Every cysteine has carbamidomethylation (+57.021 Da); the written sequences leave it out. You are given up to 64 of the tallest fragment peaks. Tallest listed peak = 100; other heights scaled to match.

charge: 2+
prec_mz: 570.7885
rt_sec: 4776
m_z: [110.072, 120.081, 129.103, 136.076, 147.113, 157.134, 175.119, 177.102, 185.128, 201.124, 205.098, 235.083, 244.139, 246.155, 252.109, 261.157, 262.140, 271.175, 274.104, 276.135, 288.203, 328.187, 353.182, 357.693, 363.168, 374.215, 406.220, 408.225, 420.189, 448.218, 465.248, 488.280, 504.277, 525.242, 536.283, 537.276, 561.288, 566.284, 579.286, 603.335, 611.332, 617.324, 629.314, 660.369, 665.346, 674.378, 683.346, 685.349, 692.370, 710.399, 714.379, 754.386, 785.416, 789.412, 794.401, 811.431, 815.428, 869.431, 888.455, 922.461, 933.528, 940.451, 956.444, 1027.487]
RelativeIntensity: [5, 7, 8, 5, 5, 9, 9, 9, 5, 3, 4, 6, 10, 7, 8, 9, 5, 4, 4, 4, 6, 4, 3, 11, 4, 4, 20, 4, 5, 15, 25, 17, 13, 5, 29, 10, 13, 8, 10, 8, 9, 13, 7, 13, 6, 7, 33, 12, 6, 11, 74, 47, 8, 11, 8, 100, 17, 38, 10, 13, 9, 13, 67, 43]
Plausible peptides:
1. LASDAFAGFNK [very strong]
Calculated monoisotopic mass: 1139.5611 Da; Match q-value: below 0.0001; Precursor neutral mass: 1139.562 Da; Order not fixed by the main ion series: none
Marked peaks: 120.08 (imm(F)), 129.10 (y1-18), 147.11 (y1), 157.13 (a2), 185.13 (b2), 261.16 (y2), 274.10 (int. ASD), 276.14 (int. FAG), 408.23 (y3), 448.22 (y4-17), 465.25 (y4), 536.28 (y5), 683.35 (y6), 754.39 (y7), 869.43 (y8), 956.44 (y9), 1027.49 (y10)

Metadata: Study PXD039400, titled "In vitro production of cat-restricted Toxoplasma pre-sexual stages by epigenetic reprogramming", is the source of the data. The study covers Homo sapiens and Toxoplasma gondii RH. Sample conditions: strain: RH AP2XII-1 mAID / AP2XI-2 mAID; material: infected human foreskin fibroblast cells; genotype: AP2XII-1 and AP2XI-2 conditional double knockdown (auxin-inducible degron); treatment: indole-3-acetic acid (AP2 depletion); time: 48 h; medium: DMEM with 10% fetal bovine serum. Cleavage enzyme: trypsin. The mass spectrometer used for acquisition was Q Exactive HF.